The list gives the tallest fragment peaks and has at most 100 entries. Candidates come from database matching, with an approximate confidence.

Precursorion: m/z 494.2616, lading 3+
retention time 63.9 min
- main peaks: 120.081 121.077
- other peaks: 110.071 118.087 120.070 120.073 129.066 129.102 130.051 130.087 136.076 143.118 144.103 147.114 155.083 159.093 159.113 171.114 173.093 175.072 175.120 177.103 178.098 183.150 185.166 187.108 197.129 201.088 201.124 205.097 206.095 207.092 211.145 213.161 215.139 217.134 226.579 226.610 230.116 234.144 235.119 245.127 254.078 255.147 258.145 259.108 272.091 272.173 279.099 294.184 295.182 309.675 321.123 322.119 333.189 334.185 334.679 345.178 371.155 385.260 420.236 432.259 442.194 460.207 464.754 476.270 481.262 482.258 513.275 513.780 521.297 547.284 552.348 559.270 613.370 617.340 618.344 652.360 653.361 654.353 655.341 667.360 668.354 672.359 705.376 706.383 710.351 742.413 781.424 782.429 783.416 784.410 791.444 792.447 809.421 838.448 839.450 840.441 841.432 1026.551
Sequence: DSSVAVIVYDVASR, 0.99
Modified residues: none | Chemical formula: C64H105N17O23 | Calculated monoisotopic mass: 1479.7569 Da | Source protein: Ras-related protein RABH1b (RABH1B, O80501) | Position in protein: 81-94
Identified fragments: 136.076 = immonium Y, 175.072 = a2, 175.120 = y1, 245.127 = y2-NH3, 272.091 = b3-H2O, 333.189 = y3, 371.155 = b4-H2O, 432.259 = y4, 442.194 = b5-H2O, 460.207 = b5, 547.284 = y5, 559.270 = b6, 654.353 = b7-H2O, 672.359 = b7, 710.351 = y6, 809.421 = y7

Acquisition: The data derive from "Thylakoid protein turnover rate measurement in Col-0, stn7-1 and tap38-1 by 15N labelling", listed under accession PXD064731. Taxon: Arabidopsis thaliana. Recorded for this sample: strain: Col-0; genotype: wild type; treatment: 15N metabolic labelling. Enzyme used for proteolysis: trypsin. MS2 spectra: HCD, acquired on Orbitrap Exploris 240.